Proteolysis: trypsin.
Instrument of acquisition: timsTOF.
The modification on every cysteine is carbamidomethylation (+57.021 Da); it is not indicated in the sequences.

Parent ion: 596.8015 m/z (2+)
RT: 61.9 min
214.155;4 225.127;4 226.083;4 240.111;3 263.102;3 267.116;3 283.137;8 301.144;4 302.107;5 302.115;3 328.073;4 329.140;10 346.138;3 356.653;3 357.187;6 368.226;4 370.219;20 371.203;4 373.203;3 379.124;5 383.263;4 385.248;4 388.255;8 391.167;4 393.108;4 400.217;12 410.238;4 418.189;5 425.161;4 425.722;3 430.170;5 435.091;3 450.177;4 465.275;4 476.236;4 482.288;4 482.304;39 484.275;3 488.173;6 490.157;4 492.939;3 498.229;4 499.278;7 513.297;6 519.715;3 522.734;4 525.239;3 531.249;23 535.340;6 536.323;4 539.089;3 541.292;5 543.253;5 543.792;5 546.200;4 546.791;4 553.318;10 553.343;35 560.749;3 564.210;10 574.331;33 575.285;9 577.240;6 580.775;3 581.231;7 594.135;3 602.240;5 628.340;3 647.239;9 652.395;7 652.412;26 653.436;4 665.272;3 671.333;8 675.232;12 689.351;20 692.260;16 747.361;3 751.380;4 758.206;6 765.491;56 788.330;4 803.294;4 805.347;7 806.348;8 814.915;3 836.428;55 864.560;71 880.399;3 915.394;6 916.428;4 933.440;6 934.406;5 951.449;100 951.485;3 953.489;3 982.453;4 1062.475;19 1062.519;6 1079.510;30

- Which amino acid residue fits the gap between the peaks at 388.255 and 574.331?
  The match is tryptophan (W): gap 186.076, residue mass 186.079.

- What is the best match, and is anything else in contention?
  {"LQDFDWQIK": "99%"}

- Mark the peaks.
  m/z 388.26: y3+
m/z 574.33: y4+
m/z 689.35: y5+
m/z 836.43: y6+
m/z 951.45: y7+
m/z 476.24: y7++
m/z 1079.51: y8+
m/z 805.35: b6+
m/z 933.44: y7-H2O+
m/z 1062.48: y8-NH3+
m/z 531.25: y8-H2O++
m/z 602.24: b5-NH3+
m/z 788.33: b6-NH3+
m/z 915.39: b7-H2O+
m/z 214.16: a2+
m/z 430.17: DWQ internal
m/z 543.25: DWQI internal
m/z 564.21: DFDW internal
m/z 577.24: FDWQ internal
Probable co-eluting peptide: GDGVVLVAPPLR, 2+, precursor 596.85. Ions: y4+ 482.30, b6+ 541.29, y5+ 553.34, y6+ 652.41, y7+ 765.49, y8+ 864.56